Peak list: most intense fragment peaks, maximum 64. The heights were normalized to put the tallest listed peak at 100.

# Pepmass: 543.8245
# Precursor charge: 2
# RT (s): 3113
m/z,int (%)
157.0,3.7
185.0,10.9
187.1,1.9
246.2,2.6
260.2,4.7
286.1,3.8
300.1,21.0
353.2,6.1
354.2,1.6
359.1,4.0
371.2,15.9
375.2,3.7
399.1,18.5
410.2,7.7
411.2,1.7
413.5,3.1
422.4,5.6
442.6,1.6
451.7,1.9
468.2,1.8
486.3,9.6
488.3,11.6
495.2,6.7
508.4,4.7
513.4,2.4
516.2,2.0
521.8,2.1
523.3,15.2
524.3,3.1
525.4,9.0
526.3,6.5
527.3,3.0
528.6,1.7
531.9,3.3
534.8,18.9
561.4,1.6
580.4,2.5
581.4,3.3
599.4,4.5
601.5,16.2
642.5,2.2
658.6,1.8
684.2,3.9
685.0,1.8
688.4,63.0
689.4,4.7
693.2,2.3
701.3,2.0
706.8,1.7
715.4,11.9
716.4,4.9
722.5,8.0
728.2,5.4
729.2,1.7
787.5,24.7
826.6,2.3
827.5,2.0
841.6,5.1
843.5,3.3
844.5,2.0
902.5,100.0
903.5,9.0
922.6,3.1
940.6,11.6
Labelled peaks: {"246.2": "y2", "359.1": "y3", "488.3": "y4", "601.5": "y5", "688.4": "y6", "787.5": "y7", "902.5": "y8", "508.4": "y9^2", "185.0": "b2", "300.1": "b3", "399.1": "b4", "486.3": "b5", "599.4": "b6", "841.6": "b8", "940.6": "b9", "581.4": "b6-H2O", "922.6": "b9-H2O", "157.0": "a2", "371.2": "a4", "534.8": "prec-H2O^2", "689.4": "y6 13C", "903.5": "y8 13C"}
Putative IDs:
- ALDVSLEIVK (confidence 0.99)
Mods: none
Formula: C49H87N11O16
Error: +1.1 ppm
Matched intensity: 69%
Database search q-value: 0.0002
Observed mass: 1085.634 Da
Order not fixed by the main ion series: none

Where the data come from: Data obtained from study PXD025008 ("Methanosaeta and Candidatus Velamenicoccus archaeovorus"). Sample details: run type: fraction series; organism: Methanosaeta and Candidatus Velamenicoccus archaeovorus (enrichment culture); material: cells; medium: methanogenic medium with limonene as carbon source; extract: 10 000 S pellet (10kS cells); fraction: gel slice 01. For digestion, trypsin was used. Mass spectrometer LTQ Orbitrap Velos, fragmentation CID. Expect fragment mass errors of up to 0.5 m/z.